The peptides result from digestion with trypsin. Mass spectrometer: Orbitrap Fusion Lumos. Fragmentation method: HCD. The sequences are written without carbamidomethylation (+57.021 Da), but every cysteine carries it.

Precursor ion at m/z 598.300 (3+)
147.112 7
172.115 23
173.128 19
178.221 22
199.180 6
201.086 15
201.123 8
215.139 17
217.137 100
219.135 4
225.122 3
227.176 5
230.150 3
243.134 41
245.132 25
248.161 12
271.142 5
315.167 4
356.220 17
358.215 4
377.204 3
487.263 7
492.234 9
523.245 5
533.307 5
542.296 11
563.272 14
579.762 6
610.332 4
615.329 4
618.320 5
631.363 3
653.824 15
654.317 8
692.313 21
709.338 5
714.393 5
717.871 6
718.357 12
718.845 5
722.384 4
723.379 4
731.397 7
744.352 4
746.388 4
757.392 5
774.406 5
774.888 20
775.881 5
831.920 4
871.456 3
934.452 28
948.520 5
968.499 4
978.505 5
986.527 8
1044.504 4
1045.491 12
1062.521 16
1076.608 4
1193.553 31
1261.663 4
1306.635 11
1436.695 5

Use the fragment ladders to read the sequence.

Converting the precursor at m/z 598.300 (3+) to neutral mass gives 1791.878 Da.

y series, C-terminal residue first, counted from water plus a proton (19.018):
y1 147.112: +128.094 = K
y2 248.161: +101.049 = T
y3 377.204: +129.043 = E
y4 492.234: +115.030 = D
y5 563.272: +71.038 = A
y6 692.313: +129.041 = E
y ion 934.452: +242.139 = a gap consistent with E + L/I, or K + N
y ion 1062.521: +128.069 = Q
y ion 1193.553: +131.032 = M
y ion 1306.635: +113.082 = L/I
From the last y ion up to MH+: 486.25 = a gap (residues unknown)

b-ion series, N-terminus onward, starting at 1.007 (a proton):
b2 245.132: +244.125 = a gap consistent with F + P, or L/I + M
b3 358.215: +113.083 = L/I
b4 487.263: +129.048 = E
b6 731.397: +244.134 = a gap consistent with F + P, or L/I + M

Combined: {244.125}LELMQ{242.139}EADETK. These steps give only the mass of each gap. Mass does not tell L from I, so L stands for either.

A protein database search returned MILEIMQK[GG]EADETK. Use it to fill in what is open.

MI accounts for the 244.125 gap (calc. 244.125).
K[GG] accounts for the 242.139 gap (calc. 242.138).
Calculated mass 1791.875 Da; observed 1791.878 Da.

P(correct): 0.99
Marked peaks: 147.112 -> y1, 199.180 -> IL-28 internal, 201.086 -> EA internal, 215.139 -> LE-28 internal, 217.137 -> a2, 225.122 -> LE-18 internal, 227.176 -> IL internal, 230.150 -> y2-18, 243.134 -> LE internal, 245.132 -> b2, 248.161 -> y2, 356.220 -> ILE internal, 358.215 -> b3, 377.204 -> y3, 487.263 -> b4, 492.234 -> y4, 523.245 -> y8-17^2, 542.296 -> b8-18^2, 563.272 -> y5, 615.329 -> IMQK[GG] internal, 653.824 -> y10^2, 692.313 -> y6, 709.338 -> y11-18^2, 718.357 -> y11^2, 731.397 -> b6, 774.888 -> y12^2, 934.452 -> y7, 1044.504 -> y8-18, 1045.491 -> y8-17, 1062.521 -> y8, 1193.553 -> y9, 1306.635 -> y10